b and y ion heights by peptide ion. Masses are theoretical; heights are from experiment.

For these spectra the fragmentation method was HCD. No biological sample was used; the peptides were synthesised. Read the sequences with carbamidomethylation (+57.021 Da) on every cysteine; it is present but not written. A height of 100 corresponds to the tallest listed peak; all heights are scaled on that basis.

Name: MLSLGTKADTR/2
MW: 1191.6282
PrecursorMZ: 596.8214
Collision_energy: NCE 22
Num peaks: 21
175.119 1 y1
245.132 6 b2
276.167 100 y2
332.164 5 b3
374.701 1 y7²⁺
391.194 1 y3
431.243 4 y8²⁺
445.248 1 b4
462.231 4 y4
474.759 21 y9²⁺
531.301 7 y10²⁺
590.326 4 y5
603.317 1 b6
691.373 3 y6
731.412 1 b7
748.395 14 y7
802.449 1 b8
861.479 3 y8
917.476 80 b9
948.511 11 y9
1061.595 1 y10

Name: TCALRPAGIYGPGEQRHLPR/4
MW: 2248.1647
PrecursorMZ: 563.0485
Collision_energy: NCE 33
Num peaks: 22
175.119 7 y1
262.086 10 b2
272.172 2 y2
333.123 2 b3
363.869 6 y9³⁺
385.703 2 b7²⁺
403.741 7 y6²⁺
437.230 4 y11³⁺
470.755 3 b9²⁺
545.299 19 y9²⁺
573.810 32 y10²⁺
601.996 5 y16³⁺
602.308 9 b5
639.690 21 y17³⁺
655.342 29 y11²⁺
663.369 100 y18³⁺
716.713 22 y19³⁺
722.356 3 b14²⁺
740.394 4 y13²⁺
824.439 10 y15²⁺
827.419 7 b8
940.503 4 b9

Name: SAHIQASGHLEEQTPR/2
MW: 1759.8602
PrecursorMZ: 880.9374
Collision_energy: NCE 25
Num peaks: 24
272.172 21 y2
296.135 47 b3
409.219 44 b4
501.278 15 y4
537.278 29 b5
608.315 34 b6
630.321 15 y5
676.831 9 y12²⁺
695.347 19 b7
733.373 26 y13²⁺
759.363 18 y6
801.903 100 y14²⁺
872.447 87 y7
889.427 14 b9
1002.512 16 b10
1009.506 16 y8
1066.528 28 y9
1131.554 10 b11
1153.560 47 y10
1224.597 37 y11
1260.597 15 b12
1352.655 66 y12
1465.739 23 y13
1489.703 9 b14

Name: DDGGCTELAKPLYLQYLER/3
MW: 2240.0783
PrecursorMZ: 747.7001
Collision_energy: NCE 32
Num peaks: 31
175.119 10 y1
231.061 31 b2
288.083 11 b3
304.162 6 y2
345.104 11 b4
411.229 1 y6²⁺
417.246 8 y3
505.135 3 b5
580.309 26 y4
597.830 18 y9²⁺
661.877 17 y10²⁺
697.396 5 y11²⁺
708.367 33 y5
735.225 3 b7
753.938 9 y12²⁺
818.459 9 y13²⁺
821.452 25 y6
848.309 2 b8
868.983 15 y14²⁺
919.346 3 b9
948.998 8 y15²⁺
977.509 7 y16²⁺
984.515 27 y7
1006.019 20 y17²⁺
1097.599 9 y8
1194.652 100 y9
1257.578 1 b12
1322.747 9 y10
1393.784 8 y11
1420.641 1 b13
1506.868 2 y12

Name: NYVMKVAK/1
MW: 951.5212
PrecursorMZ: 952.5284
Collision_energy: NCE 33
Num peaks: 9
278.114 19 b2
377.182 51 b3
445.313 17 y4
508.222 25 b4
576.354 18 y5
636.317 18 b5
675.422 5 y6
735.386 100 b6
806.423 52 b7